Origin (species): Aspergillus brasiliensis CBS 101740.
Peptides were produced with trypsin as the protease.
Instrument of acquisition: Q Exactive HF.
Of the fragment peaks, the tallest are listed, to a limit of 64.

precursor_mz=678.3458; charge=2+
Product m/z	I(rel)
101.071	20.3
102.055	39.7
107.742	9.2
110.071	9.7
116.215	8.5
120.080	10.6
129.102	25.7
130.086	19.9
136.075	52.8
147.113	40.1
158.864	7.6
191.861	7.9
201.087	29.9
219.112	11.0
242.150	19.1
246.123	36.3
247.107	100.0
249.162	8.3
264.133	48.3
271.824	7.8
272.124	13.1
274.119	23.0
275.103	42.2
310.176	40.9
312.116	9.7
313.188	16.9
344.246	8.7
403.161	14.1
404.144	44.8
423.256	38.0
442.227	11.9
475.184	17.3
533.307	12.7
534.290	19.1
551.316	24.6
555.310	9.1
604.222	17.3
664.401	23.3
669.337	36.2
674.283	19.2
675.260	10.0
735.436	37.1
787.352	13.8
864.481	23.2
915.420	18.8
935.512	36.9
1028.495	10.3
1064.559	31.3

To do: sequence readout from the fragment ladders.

Since the precursor at m/z 678.3458 has charge 2+, its neutral mass is 1354.677 Da.

Reading from the C-terminal end, the y series starts at water plus a proton (19.018):
y1 147.113: +128.095 = K
y2 310.176: +163.063 = Y
y3 423.256: +113.080 = L/I
y4 551.316: +128.060 = Q
y5 664.401: +113.085 = L/I
y6 735.436: +71.035 = A
y7 864.481: +129.045 = E
y8 935.512: +71.031 = A
y9 1064.559: +129.047 = E
From the last y ion to the whole peptide (MH+): 291.13 = maybe Q + Y; order not shown

That gives {291.13}EAEALQLYK; these steps do not settle the rest. Leu and Ile weigh the same, so both are written L.

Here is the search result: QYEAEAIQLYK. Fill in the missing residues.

The gap of 291.13 is QY, calculated 291.122.
The peptide's calculated mass is 1354.677 Da.

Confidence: near certain
Ion assignments: a1 101.071 | Imm-E 102.055 | y1-H2O 129.102 | y1-NH3 130.086 | Imm-Y 136.075 | y1 147.113 | int(EA) 201.087 | int(IQ) 242.150 | a2 264.133 | int(AEA) 272.124 | b2-H2O 274.119 | b2-NH3 275.103 | y2 310.176 | int(AIQ) 313.188 | b3-H2O 403.161 | b3-NH3 404.144 | y3 423.256 | int(EAIQ) 442.227 | b4-NH3 475.184 | y4-H2O 533.307 | y4-NH3 534.290 | y4 551.316 | b5-NH3 604.222 | y5 664.401 | p-H2O 2+ 669.337 | b6-H2O 674.283 | b6-NH3 675.260 | y6 735.436 | b7-H2O 787.352 | y7 864.481 | b8-H2O 915.420 | y8 935.512 | b9-H2O 1028.495 | y9 1064.559